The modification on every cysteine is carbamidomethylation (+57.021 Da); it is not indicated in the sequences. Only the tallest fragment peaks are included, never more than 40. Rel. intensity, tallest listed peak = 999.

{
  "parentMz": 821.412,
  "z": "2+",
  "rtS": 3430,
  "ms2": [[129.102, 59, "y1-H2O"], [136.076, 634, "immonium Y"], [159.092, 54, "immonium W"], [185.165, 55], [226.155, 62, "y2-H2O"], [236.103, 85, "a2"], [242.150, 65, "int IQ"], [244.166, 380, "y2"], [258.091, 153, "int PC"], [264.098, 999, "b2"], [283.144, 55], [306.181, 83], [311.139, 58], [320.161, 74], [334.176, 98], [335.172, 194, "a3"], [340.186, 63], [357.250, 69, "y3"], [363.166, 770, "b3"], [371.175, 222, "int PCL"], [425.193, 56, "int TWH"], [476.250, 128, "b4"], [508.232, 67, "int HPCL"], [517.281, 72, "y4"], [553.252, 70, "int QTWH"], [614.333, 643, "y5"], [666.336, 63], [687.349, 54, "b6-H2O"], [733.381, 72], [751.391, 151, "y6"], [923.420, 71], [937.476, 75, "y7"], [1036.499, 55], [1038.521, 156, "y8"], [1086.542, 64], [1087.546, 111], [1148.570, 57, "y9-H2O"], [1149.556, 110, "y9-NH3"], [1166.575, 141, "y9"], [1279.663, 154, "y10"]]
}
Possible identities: {"[Carbamyl]-GYVIQTWHPCLPK": "99%"}
Share of listed intensity explained: 86%; Bond coverage: 10 of 12; Measured neutral mass: 1640.809 Da; Order taken from the database: G1-Y2, P12-K13

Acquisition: The biological source of the sample is Homo sapiens. Experimental condition: clinical group: histologically normal; time: adult; material: monocytes; extract: basic reversed-phase peptide fractionation; method: basic reversed-phase fractionation, LTQ Orbitrap Elite; fraction: 17. Frag. method: HCD.